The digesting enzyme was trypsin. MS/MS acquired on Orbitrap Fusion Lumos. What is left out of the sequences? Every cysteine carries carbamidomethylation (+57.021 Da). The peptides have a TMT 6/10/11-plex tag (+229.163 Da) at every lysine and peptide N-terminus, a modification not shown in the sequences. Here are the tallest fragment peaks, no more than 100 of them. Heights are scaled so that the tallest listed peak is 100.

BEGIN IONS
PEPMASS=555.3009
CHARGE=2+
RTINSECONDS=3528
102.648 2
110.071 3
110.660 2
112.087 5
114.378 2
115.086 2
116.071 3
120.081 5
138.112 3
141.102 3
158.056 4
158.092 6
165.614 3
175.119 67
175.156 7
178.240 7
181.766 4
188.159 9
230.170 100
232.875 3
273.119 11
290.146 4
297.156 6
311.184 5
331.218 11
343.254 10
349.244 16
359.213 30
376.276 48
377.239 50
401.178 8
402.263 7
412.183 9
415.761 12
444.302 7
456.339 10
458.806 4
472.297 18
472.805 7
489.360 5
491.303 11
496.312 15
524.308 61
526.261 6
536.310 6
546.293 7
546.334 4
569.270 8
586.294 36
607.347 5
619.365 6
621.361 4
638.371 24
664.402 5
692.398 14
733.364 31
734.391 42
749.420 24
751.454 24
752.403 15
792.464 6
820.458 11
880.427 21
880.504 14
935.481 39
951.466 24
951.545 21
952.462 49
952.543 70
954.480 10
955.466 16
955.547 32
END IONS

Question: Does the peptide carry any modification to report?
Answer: No modification to report.

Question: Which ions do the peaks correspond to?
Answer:
y(1) 175.119
y(2) 290.146
y(6) 586.294
y(7) 733.364
b(1) 377.239
b(2) 524.308
b(3) 621.361
b(4) 692.398
b(5) 749.420
b(6) 820.458
b(7) 935.481
y(1)-NH3 158.092
y(2)-NH3 273.119
y(4)-NH3 401.178
y(6)-NH3 569.270
a(1) 349.244
a(2) 496.312
a(4) 664.402
a(6) 792.464
precursor-H2O++ 546.293
int(PAGA) 297.156
int(PAGAD) 412.183
imm. R-NH3 112.087
imm. F 120.081
intact tag 230.170

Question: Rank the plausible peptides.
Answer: FFPAGADR (very high)